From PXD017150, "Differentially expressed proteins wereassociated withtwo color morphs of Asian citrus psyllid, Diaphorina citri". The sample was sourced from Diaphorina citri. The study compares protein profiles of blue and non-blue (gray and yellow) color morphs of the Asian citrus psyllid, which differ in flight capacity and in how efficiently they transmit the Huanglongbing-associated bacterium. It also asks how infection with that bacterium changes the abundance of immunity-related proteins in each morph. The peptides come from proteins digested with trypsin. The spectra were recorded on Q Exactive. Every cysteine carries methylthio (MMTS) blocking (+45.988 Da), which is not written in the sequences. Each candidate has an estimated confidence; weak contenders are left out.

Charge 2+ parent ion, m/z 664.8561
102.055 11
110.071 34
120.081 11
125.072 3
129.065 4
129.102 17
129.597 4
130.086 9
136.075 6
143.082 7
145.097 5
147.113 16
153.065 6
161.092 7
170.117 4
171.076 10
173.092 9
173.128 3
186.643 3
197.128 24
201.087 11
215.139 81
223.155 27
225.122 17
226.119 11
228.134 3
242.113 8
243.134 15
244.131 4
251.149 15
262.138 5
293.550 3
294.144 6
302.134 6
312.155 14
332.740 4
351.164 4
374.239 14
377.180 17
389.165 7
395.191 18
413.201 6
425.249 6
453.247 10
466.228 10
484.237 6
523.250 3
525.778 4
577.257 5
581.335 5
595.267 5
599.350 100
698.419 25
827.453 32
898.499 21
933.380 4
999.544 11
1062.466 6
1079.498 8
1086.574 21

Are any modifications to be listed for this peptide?
No, nothing to report.

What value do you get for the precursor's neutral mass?
The value is 1327.698 Da, the product of (m/z − 1.00728) and 2.

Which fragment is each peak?
147.113 is y1, 374.239 is y4, 599.350 is y6, 698.419 is y7, 827.453 is y8, 898.499 is y9, 999.544 is y10, 1086.574 is y11, 243.134 is b2, 129.102 is y1-H2O, 130.086 is y1-NH3, 225.122 is b2-H2O, 312.155 is b3-H2O, 413.201 is b4-H2O, 484.237 is b5-H2O, 102.055 is a1, 215.139 is a2, 145.097 is internal TA-CO, 173.092 is internal TA, 197.128 is internal VP, 201.087 is internal AE, 226.119 is internal PQ, 228.134 is internal GGI, 302.134 is internal TAE, 389.165 is internal STAE, 453.247 is internal PQGGI

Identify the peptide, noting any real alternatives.
  ELSTAEVPQGGIK	very high

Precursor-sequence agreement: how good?
m/z calculated: 664.8564. Resulting error: -0.5 ppm.

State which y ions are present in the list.
y1, y4, y6, y7, y8, y9, y10 and y11.

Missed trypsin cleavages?
No missed sites.

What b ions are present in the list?
b2.